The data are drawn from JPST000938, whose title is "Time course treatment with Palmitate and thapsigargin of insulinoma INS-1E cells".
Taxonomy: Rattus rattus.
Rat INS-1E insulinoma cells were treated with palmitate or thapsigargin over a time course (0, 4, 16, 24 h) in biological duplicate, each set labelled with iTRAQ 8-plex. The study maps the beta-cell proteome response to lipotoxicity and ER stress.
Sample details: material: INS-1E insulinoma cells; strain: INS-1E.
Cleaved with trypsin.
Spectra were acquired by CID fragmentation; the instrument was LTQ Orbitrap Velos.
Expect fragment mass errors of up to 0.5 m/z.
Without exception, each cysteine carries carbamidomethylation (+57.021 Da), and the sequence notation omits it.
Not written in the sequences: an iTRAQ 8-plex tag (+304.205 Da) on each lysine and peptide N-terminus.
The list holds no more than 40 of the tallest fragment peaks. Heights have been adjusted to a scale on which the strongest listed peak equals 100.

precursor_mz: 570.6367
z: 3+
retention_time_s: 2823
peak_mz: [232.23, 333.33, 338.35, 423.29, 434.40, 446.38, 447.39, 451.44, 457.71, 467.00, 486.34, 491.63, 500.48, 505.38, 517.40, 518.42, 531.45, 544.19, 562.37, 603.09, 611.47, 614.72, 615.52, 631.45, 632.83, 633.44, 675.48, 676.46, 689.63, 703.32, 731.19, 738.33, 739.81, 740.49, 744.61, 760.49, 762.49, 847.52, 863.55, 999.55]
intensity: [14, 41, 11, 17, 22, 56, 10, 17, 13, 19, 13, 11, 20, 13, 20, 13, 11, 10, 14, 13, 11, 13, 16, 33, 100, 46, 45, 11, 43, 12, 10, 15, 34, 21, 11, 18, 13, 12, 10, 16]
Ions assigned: 632.83 is b9 2+, 446.38 is y4, 675.48 is b3, 689.63 is b10 2+, 333.33 is y3, 739.81 is b11 2+, 631.45 is y6, 434.40 is b1, 517.40 is y5, 467.00 is b6-H2O 2+, 760.49 is y7, 232.23 is y2, 562.37 is b2, 762.49 is b4, 847.52 is y8, 531.45 is b7-H2O 2+, 676.46 is b3 13C, 447.39 is y4 13C, 731.19 is b11-H2O 2+, 863.55 is b5
Ranked matches:
  EQLSTSENALTGR (confident, 99%)
PTMs: only the fixed ones
Formula: C63[13C]7H120N21[15N]O27
Calculated monoisotopic mass: 1708.8898 Da
Backbone bonds with an ion: 11 of 12
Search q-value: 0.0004
Order not fixed by the main ion series: G12-R13